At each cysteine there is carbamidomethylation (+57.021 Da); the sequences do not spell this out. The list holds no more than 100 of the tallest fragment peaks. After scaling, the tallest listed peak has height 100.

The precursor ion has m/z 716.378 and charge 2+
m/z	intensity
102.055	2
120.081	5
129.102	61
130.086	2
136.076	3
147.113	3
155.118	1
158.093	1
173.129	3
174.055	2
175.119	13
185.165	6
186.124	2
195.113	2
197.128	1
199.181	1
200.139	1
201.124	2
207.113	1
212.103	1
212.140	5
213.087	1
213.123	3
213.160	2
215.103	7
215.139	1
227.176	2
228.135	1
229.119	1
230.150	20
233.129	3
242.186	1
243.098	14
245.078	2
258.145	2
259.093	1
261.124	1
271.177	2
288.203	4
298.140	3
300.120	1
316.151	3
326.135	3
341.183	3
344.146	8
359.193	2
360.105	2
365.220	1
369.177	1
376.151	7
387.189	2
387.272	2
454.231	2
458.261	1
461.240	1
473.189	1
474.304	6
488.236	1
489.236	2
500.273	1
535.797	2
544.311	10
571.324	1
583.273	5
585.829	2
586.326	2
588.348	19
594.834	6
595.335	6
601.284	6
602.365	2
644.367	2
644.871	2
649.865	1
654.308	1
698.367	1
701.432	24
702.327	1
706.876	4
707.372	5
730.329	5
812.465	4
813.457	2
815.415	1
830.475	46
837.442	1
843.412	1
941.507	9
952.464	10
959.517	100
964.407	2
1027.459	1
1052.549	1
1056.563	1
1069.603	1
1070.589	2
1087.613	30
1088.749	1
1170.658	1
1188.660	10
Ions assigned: 102.055: immonium E; 129.102: y(1)-H2O; 130.086: y(1)-NH3; 147.113: y(1); 215.103: a(2); 243.098: b(2); 316.151: a(3); 326.135: b(3)-H2O; 344.146: b(3); 535.797: y(10)-H2O++; 571.324: y(5)-NH3; 586.326: y(11)-H2O++; 588.348: y(5); 595.335: y(11)++; 701.432: y(6); 707.372: precursor-H2O++; 1070.589: y(10)-H2O
Peptide matches:
  [Acetyl]-EATGKSDLGRIDK (near certain)
Mods: acetylation on the N-terminus | Explained intensity: 28% | Order taken from the database: E1-A2, G4-D7, G9-D12

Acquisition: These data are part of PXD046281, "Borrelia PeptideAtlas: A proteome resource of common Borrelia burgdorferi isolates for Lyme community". The sample was prepared from Borreliella burgdorferi. The sample: run type: fraction series; strain: B31-5A4; extract: total proteome, high pH reversed-phase fractionation; fraction: fraction 12.